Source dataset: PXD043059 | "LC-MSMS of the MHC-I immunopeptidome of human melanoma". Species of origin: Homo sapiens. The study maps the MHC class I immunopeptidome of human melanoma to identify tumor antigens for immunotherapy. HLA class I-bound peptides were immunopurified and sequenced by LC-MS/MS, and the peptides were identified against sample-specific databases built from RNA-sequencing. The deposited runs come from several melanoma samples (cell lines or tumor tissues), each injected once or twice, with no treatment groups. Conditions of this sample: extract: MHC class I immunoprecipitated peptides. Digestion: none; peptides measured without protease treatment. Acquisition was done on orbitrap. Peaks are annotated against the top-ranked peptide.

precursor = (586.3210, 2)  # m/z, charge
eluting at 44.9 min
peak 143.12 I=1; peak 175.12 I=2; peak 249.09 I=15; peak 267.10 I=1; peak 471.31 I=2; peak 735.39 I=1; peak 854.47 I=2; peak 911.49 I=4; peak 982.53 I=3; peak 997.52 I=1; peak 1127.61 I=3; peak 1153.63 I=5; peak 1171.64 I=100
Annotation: 175.12 (y1), 997.52 (b10), 854.47 (y7-17), 911.49 (y8-17), 982.53 (y9-17), 1171.64 (precursor)
Peptide candidates:
* ATAGPRLGWSR - 60%